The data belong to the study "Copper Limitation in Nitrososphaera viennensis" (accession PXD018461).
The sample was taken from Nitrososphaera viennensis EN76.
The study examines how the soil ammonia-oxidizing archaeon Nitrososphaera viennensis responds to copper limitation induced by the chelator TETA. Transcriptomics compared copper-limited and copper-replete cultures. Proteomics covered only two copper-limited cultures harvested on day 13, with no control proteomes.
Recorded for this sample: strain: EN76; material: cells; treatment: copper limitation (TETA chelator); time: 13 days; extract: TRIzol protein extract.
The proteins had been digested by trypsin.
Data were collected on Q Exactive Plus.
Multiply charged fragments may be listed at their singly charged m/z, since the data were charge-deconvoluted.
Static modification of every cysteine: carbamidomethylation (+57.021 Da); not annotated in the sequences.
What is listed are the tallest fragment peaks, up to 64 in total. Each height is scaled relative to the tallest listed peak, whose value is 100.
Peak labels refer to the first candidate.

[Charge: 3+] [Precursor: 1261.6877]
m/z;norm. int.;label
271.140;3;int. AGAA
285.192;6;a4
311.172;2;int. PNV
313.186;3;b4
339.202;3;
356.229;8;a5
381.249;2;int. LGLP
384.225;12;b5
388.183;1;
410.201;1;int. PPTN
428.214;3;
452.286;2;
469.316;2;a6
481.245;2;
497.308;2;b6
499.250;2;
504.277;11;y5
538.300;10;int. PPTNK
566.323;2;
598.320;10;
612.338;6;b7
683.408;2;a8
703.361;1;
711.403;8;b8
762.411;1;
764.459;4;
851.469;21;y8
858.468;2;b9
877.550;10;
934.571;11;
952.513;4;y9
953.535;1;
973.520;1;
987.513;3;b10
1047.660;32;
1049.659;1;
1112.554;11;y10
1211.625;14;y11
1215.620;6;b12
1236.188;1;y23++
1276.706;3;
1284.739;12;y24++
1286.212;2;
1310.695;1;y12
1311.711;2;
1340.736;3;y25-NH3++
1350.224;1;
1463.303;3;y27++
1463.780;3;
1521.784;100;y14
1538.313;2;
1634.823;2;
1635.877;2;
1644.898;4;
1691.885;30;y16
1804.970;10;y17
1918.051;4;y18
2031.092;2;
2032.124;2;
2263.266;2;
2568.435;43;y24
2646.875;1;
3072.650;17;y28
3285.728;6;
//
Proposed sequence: LAGAALDVFEVEPPTNKLLLGLPNVVCTPHIGAQTK [very strong, 99%]
PTMs: only the fixed ones | Theoretical neutral mass: 3782.0441 Da | Precursor error: -0.7 ppm | Bonds covered: 19 of 35 | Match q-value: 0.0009 | From protein: 2-hydroxyacid dehydrogenase (NVIE_016370, A0A060HH33) | Protein positions: 255-290 | Order not fixed by the main ion series: L1-A4, V11-E12, P14-L18, G21-L22, P23-N24, P29-I31, G32-K36